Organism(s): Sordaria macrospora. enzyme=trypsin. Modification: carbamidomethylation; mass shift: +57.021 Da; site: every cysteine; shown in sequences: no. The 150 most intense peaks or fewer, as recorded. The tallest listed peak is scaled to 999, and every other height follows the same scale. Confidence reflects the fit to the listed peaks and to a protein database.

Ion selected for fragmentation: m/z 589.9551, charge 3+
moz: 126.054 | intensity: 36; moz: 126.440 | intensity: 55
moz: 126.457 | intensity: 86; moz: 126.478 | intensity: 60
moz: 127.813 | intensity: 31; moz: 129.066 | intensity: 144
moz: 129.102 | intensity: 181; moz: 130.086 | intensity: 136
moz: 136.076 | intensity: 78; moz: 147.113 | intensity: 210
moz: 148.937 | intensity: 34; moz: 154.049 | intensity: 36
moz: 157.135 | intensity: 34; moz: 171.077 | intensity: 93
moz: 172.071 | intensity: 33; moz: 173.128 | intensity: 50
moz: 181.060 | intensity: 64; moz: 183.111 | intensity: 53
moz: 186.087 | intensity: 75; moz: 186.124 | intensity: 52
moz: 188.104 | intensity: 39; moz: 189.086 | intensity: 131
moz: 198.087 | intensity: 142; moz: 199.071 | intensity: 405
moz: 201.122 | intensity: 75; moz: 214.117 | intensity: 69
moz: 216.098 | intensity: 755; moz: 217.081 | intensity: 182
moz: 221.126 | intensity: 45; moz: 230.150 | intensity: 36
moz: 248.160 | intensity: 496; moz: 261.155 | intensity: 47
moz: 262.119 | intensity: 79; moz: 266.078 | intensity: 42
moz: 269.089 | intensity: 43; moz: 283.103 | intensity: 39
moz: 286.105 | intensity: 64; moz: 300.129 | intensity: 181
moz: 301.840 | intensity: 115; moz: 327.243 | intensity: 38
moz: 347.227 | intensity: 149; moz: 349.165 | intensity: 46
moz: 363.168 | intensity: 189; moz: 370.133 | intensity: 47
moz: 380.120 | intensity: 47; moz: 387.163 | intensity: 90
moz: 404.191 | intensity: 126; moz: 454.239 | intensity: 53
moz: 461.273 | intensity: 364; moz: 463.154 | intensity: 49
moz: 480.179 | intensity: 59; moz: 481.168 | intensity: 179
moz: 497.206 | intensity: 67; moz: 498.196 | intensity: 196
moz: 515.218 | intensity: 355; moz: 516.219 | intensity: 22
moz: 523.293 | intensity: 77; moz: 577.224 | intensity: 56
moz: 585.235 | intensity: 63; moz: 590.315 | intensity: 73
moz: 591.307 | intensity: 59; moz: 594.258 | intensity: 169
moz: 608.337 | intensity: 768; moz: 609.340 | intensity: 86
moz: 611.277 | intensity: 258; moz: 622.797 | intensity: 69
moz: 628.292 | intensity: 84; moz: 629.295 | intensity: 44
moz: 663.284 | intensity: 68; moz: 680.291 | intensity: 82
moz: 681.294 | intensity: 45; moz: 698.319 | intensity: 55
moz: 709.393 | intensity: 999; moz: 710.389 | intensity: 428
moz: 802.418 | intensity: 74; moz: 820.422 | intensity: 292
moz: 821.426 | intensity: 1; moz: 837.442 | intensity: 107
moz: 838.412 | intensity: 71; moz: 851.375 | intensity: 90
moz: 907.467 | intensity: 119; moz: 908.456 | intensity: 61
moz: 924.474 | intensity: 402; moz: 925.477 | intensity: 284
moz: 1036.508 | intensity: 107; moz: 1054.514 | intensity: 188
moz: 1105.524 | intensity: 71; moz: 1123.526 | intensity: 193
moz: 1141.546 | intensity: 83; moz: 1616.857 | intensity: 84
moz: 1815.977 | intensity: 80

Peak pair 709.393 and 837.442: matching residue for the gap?
The peaks are 128.049 apart, matching glutamine (Q) with residue mass 128.059.

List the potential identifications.
TNNGQLSESQTFNVTK
Certainty: 0.99

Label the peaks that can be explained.
129.102 (y1-H2O) | 130.086 (y1-NH3) | 147.113 (y1) | 172.071 (int. NG) | 173.128 (int. LS-CO) | 183.111 (int. LS-H2O) | 186.087 (int. GQ) | 186.124 (int. NV-CO) | 188.104 (a2) | 189.086 (int. SE-CO) | 198.087 (b2-H2O) | 199.071 (b2-NH3) | 201.122 (int. LS) | 214.117 (int. NV) | 216.098 (b2) | 217.081 (int. SE) | 230.150 (y2-H2O) | 248.160 (y2) | 262.119 (int. FN) | 300.129 (int. NGQ) | 347.227 (y3) | 363.168 (int. TFN) | 370.133 (b4-NH3) | 387.163 (b4) | 454.239 (y8-NH3^2) | 461.273 (y4) | 497.206 (b5-H2O) | 498.196 (b5-NH3) | 515.218 (b5) | 516.219 (b5 M+1) | 608.337 (y5) | 609.340 (y5 M+1) | 611.277 (b6-NH3) | 628.292 (b6) | 629.295 (b6 M+1) | 698.319 (b7-NH3) | 709.393 (y6) | 820.422 (y7-NH3) | 821.426 (y7-NH3 M+1) | 837.442 (y7) | 907.467 (y8-NH3) | 924.474 (y8) | 925.477 (y8 M+1) | 1036.508 (y9-NH3) | 1123.526 (y10-NH3)

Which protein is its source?
Yeast cell wall synthesis Kre9/Knh1-like N-terminal domain-containing protein (SMACR_01108, A0A8S8ZQT2), residues 100 to 115.

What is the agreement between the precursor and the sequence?
Error in ppm: 0.0 (calculated m/z 589.9551).

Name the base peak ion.
Peak at m/z 709.393, assigned y6: the last 6 residues (TFNVTK), charge 1+.

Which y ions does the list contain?
y1, y2, y3, y4, y5, y6, y7 and y8.